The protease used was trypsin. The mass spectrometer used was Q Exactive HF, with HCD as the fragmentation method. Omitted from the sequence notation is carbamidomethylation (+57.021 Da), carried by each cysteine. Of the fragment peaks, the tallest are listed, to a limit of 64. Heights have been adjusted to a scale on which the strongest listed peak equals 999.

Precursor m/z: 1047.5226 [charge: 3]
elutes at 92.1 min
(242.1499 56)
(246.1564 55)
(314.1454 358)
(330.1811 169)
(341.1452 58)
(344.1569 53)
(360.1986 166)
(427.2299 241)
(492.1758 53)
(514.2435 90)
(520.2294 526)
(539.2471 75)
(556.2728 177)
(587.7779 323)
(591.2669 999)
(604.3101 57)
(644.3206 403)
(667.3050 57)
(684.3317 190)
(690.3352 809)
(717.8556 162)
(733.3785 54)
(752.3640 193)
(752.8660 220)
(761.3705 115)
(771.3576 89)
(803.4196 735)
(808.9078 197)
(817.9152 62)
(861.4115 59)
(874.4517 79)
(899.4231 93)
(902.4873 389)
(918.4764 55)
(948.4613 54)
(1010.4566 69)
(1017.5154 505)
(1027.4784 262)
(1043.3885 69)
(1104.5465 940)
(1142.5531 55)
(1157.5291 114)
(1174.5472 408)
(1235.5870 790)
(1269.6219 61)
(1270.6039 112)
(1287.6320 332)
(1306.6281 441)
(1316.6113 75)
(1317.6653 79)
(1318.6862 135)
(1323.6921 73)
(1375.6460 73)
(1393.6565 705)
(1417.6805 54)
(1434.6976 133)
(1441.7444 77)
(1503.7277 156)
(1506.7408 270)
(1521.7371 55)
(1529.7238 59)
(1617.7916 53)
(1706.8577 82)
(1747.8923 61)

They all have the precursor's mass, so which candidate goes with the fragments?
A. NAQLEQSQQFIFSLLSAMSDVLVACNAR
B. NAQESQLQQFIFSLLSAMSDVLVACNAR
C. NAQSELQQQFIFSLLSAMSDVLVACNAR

Choice A (NAQLEQSQQFIFSLLSAMSDVLVACNAR).

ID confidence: secure, 99%
Fragment annotation: 242.1499: int QL, 246.1564: y(2), 314.1454: b(3), 344.1569: int QSQ, 360.1986: y(3), 427.2299: b(4), 520.2294: y(4), 539.2471: b(5)-NH3, 556.2728: b(5), 591.2669: y(5), 667.3050: b(6)-NH3, 684.3317: b(6), 690.3352: y(6), 771.3576: b(7), 803.4196: y(7), 899.4231: b(8), 902.4873: y(8), 1010.4566: b(9)-NH3, 1017.5154: y(9), 1027.4784: b(9), 1104.5465: y(10), 1157.5291: b(10)-NH3, 1174.5472: b(10), 1235.5870: y(11), 1269.6219: b(11)-H2O, 1270.6039: b(11)-NH3, 1287.6320: b(11), 1306.6281: y(12), 1375.6460: y(13)-H2O, 1393.6565: y(13), 1417.6805: b(12)-NH3, 1434.6976: b(12), 1503.7277: b(13)-H2O, 1506.7408: y(14), 1521.7371: b(13), 1617.7916: b(14)-NH3, 1706.8577: y(16), 1747.8923: b(15)